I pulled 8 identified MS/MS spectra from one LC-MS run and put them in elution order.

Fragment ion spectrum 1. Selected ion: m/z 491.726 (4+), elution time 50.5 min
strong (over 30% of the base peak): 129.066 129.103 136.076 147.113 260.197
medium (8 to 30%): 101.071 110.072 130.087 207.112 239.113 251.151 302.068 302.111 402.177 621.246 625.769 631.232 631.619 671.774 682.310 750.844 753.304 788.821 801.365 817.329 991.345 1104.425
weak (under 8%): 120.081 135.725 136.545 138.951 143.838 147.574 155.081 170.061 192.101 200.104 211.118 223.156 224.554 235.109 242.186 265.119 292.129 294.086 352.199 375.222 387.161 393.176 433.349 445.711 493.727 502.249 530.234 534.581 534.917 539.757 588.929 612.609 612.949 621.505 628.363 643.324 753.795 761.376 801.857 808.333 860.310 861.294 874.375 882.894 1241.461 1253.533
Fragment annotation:
- 147.113: y1 +K
- 260.197: y2 +L
- 375.222: y3 +D
- 761.376: y6 +DRD
- 445.711: y7^2 +E
- 625.769: y10^2 +MND
- 682.310: y11^2 +L
- 750.844: y12^2 +H
- 801.365: y13^2 +T
- 534.581: y13^3
- 882.894: y14^2 +Y
- 588.929: y14^3
- 612.609: y15^3 +A
- 631.619: y16^3 +G
- 129.066: b2 +AG
- 200.104: b3 +A
- 129.103: y1-H2O
- 130.087: y1-NH3
- 242.186: y2-H2O
- 874.375: y14-NH3^2
- 101.071: a2
- 207.112: int AY-CO
- 211.118: int TH-CO
- 223.156: int HL-CO
- 235.109: int AY
- 239.113: int TH
- 251.151: int HL
- 265.119: int YT
- 292.129: int GAY
- 352.199: int THL
- 387.161: int DRD
- 393.176: int GAYT
- 402.177: int YTH
- 110.072: H immonium
- 136.076: Y immonium
- 534.917: y13^3 13C
Candidate: AGAYTHLMNDEDRDDLK
Assignment confidence: 99%
Molecular formula: C81H126N24O31S
Explained intensity: 70%

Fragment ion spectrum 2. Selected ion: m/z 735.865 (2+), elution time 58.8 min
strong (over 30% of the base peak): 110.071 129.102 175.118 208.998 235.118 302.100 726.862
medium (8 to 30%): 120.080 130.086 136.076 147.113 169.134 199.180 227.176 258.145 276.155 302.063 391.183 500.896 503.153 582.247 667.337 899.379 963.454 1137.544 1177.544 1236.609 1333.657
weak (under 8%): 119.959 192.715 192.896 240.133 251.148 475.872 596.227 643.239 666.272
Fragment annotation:
- 147.113: y1 +K
- 276.155: y2 +E
- 391.183: y3 +D
- 1137.544: y11
- 1236.609: y12 +V
- 1333.657: y13 +P
- 667.337: y13^2
- 235.118: b2 +HP
- 129.102: y1-H2O
- 130.086: y1-NH3
- 258.145: y2-H2O
- 726.862: prec-H2O^2
- 110.071: H immonium
- 120.080: F immonium
Candidate: HPVDGFSAGLVDEK
Assignment confidence: 90%
Molecular formula: C65H99N17O22
Explained intensity: 55%

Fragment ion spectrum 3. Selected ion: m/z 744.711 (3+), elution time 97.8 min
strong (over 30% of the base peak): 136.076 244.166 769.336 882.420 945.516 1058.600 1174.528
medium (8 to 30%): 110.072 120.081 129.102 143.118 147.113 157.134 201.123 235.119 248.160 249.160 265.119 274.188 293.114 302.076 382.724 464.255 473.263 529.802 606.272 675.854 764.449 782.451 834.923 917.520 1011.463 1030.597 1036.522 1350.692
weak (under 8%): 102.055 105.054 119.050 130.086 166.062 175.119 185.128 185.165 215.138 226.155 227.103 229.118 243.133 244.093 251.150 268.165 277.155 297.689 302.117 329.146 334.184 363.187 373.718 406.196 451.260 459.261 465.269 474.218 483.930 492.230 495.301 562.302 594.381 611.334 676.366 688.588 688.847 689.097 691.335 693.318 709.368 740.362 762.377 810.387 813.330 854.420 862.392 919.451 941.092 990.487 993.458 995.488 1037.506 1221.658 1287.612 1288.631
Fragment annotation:
- 147.113: y1 +K
- 248.160: y2 +T
- 363.187: y3 +D
- 492.230: y4 +E
- 606.272: y5 +N
- 769.336: y6 +Y
- 882.420: y7 +L
- 1011.463: y8 +E
- 1174.528: y9 +Y
- 1287.612: y10 +I
- 495.301: b5
- 297.689: b6^2 +V
- 782.451: b8 +ST
- 945.516: b9 +Y
- 473.263: b9^2
- 1058.600: b10 +I
- 529.802: b10^2
- 1221.658: b11 +Y
- 611.334: b11^2
- 1350.692: b12 +E
- 675.854: b12^2
- 129.102: y1-H2O
- 130.086: y1-NH3
- 474.218: y4-H2O
- 993.458: y8-H2O
- 764.449: b8-H2O
- 382.724: b8-H2O^2
- 464.255: b9-H2O^2
- 917.520: a9
- 1030.597: a10
- 157.134: int IA-CO
- 185.128: int IA
- 215.138: int EL-CO
- 243.133: int EL
- 244.093: int NE
- 249.160: int YI-CO
- 265.119: int TY
- 268.165: int PGI
- 277.155: int YI
- 293.114: int YE
- 406.196: int IYE
- 102.055: E immonium
- 136.076: Y immonium
Candidate: RPGIAVSTYIYELYNEDTK
Assignment confidence: 99%
Molecular formula: C101H154N24O33
Explained intensity: 72%

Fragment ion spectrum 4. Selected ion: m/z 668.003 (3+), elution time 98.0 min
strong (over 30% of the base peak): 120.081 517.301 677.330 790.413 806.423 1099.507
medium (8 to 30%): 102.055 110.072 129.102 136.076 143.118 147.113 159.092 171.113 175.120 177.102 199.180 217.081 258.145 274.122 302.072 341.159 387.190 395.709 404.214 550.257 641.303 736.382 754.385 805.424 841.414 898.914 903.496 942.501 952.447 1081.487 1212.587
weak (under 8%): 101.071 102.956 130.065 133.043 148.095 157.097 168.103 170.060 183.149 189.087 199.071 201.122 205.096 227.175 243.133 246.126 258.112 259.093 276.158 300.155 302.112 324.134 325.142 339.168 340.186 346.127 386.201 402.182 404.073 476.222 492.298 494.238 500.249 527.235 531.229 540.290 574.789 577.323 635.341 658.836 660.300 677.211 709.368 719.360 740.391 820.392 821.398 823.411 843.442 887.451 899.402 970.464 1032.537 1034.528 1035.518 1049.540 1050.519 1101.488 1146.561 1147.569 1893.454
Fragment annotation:
- 147.113: y1 +K
- 276.158: y2 +E
- 404.214: y3 +Q
- 517.301: y4 +L
- 677.330: y5 +C(+57.02)
- 339.168: y5^2
- 790.413: y6 +L
- 395.709: y6^2
- 903.496: y7 +I
- 1032.537: y8 +E
- 823.411: y13^2
- 494.238: b4
- 641.303: b5 +F
- 754.385: b6 +L
- 841.414: b7 +S
- 970.464: b8 +E
- 1099.507: b9 +E
- 550.257: b9^2
- 1212.587: b10 +I
- 129.102: y1-H2O
- 258.145: y2-H2O
- 386.201: y3-H2O
- 387.190: y3-NH3
- 660.300: y5-NH3
- 476.222: b4-H2O
- 736.382: b6-H2O
- 952.447: b8-H2O
- 1081.487: b9-H2O
- 102.055: a1
- 189.087: int SE-CO
- 199.071: int SE-H2O
- 199.180: int IL-CO
- 201.122: int LS
- 217.081: int SE
- 227.175: int IL
- 243.133: int EI
- 246.126: int LC(+57.02)-CO
- 259.093: int EE
- 274.122: int LC(+57.02)
- 346.127: int SEE
- 402.182: int C(+57.02)LQ
- 101.071: Q immonium
- 110.072: H immonium
- 120.081: F immonium
- 133.043: C(cam) immonium
Candidate: ENLHFLSEEILC(+57.02)LQEK
Assignment confidence: 98%
Molecular formula: C88H140N22O29S
Explained intensity: 65%

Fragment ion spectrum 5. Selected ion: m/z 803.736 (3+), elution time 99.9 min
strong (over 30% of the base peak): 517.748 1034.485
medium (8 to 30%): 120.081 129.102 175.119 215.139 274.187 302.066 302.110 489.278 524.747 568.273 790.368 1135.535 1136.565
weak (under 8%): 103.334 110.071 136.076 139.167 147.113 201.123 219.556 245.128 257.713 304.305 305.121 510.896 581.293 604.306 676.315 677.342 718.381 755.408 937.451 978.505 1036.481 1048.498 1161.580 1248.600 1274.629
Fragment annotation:
- 175.119: y1 +R
- 489.278: y5
- 604.306: y6 +D
- 790.368: y8 +GE
- 1034.485: y10 +PF
- 517.748: y10^2
- 1135.535: y11 +T
- 568.273: y11^2
- 1048.498: b9
- 524.747: b9^2
- 1161.580: b10 +L
- 581.293: b10^2
- 215.139: int LT
- 245.128: int PF
- 120.081: F immonium
- 136.076: Y immonium
Candidate: QEKYEELAGLLTPFGEDGVSAR
Assignment confidence: 90%
Molecular formula: C106H165N27O37
Explained intensity: 59%

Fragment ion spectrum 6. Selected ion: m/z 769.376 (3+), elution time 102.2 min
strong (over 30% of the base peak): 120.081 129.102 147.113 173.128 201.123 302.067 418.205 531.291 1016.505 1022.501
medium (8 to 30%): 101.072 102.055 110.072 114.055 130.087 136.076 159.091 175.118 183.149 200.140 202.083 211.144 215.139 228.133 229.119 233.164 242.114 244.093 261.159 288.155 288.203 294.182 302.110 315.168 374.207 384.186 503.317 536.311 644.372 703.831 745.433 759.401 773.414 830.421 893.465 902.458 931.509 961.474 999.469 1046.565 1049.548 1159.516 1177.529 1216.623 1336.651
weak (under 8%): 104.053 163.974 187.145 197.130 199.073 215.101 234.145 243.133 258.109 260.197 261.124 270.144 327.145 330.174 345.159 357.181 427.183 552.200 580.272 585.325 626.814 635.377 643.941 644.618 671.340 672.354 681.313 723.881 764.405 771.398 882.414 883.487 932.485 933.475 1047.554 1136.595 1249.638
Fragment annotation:
- 175.118: y1 +R
- 418.205: y3 +NE
- 531.291: y4 +L
- 644.372: y5 +L
- 773.414: y6 +E
- 902.458: y7 +E
- 1016.505: y8 +N
- 1216.623: y10 +SL
- 585.325: b5
- 672.354: b6 +S
- 759.401: b7 +S
- 830.421: b8 +A
- 961.474: b9 +M
- 1177.529: b11 +ES
- 999.469: y8-NH3
- 211.144: b2-NH3
- 1159.516: b11-H2O
- 580.272: b11-H2O^2
- 933.475: a9
- 315.168: int SLN
- 102.055: E immonium
- 104.053: M immonium
Candidate: KVDELSSAMESLNEELLNER
Assignment confidence: 99%
Molecular formula: C95H160N26O38S
Explained intensity: 24%
Probably mixed in: SISNLEEEVFELK (2+, m/z 768.89): y1 147.113, b2 201.123, y2 260.197, b3 288.155, y4 536.311, y5 635.377, y7 893.465, y8 1022.501, y10 1249.638

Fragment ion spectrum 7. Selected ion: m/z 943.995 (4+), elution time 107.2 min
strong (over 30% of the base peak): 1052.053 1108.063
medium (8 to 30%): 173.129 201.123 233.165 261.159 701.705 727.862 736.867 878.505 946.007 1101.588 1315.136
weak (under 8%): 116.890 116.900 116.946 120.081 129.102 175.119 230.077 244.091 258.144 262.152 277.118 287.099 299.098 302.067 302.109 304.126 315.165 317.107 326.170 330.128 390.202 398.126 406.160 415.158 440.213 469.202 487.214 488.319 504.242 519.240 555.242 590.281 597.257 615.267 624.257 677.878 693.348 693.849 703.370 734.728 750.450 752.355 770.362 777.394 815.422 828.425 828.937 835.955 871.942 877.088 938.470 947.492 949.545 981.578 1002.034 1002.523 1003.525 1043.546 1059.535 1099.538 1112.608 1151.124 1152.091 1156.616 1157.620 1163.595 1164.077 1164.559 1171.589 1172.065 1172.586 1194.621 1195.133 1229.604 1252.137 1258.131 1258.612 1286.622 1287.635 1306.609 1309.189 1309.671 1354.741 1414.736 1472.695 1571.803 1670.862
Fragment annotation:
- 175.119: y1 +R
- 981.578: y8
- 835.955: y13^2
- 946.007: y15^2 +GY
- 1003.525: y16^2 +D
- 1052.053: y17^2 +P
- 701.705: y17^3
- 1101.588: y18^2 +V
- 734.728: y18^3
- 1151.124: y19^2 +V
- 1194.621: y20^2 +S
- 1252.137: y21^2 +D
- 1309.189: y22^2 +N
- 1171.589: y30^3
- 261.159: b2 +LF
- 390.202: b3 +E
- 519.240: b4 +E
- 590.281: b5 +A
- 703.370: b6 +L
- 1043.546: b9 +KDP
- 1156.616: b10 +L
- 693.348: b12^2 +ND
- 736.867: b13^2 +S
- 1571.803: b14 +V
- 1670.862: b15 +V
- 727.862: b13-H2O^2
- 777.394: b14-H2O^2
- 1172.065: b21-NH3^2
- 233.165: a2
- 230.077: int ND
- 277.118: int FE
- 299.098: int NDS-H2O
- 317.107: int NDS
- 326.170: int DPL
- 330.128: int EEA
- 406.160: int FEE
- 440.213: int DPLN
- 120.081: F immonium
- 693.849: b12^2 13C
- 1157.620: b10 13C
Candidate: LFEEALKDPLNDSVVPDGYQEYLRPVLQQQLR
Assignment confidence: 99%
Molecular formula: C170H266N44O53
Explained intensity: 54%
Probably mixed in: SLGGGDQPDIFSWDNKYAGAYVLLSR (3+, m/z 943.80): b2 201.123, b3 258.144, y2 262.152, b4 315.165, b6 487.214, y4 488.319, y6 750.450, y8 878.505, y9 949.545, y10 1112.608, y12 1354.741

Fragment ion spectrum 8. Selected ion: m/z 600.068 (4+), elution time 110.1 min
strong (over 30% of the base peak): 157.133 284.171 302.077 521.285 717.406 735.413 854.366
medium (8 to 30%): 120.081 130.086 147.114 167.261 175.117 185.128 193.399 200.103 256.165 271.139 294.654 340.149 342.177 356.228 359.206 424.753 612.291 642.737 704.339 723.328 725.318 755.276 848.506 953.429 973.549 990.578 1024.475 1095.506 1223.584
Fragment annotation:
- 147.114: y1 +K
- 284.171: y2 +H
- 200.103: y3^2 +D
- 725.318: y5 +YY
- 854.366: y6 +E
- 953.429: y7 +V
- 1024.475: y8 +A
- 1095.506: y9 +A
- 1223.584: y11 +GA
- 612.291: y11^2
- 704.339: y13^2 +LA
- 521.285: b5
- 735.413: b7 +LT
- 848.506: b8 +L
- 424.753: b8^2
- 990.578: b10 +AA
- 130.086: y1-NH3
- 717.406: b7-H2O
- 359.206: b7-H2O^2
- 973.549: b10-NH3
- 157.133: int AL-CO
- 185.128: int AL
- 256.165: int LAA
- 271.139: int AQA
Candidate: LHAQALTLAALAGAAAVEYYDHK
Assignment confidence: 98%
Molecular formula: C109H169N29O32
Explained intensity: 72%

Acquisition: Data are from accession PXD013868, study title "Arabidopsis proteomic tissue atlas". organism=Arabidopsis thaliana. The sample: strain: Columbia-0; genotype: wild type. Digestion of the proteins employed trypsin. Mass spectrometer Q Exactive HF, fragmentation HCD.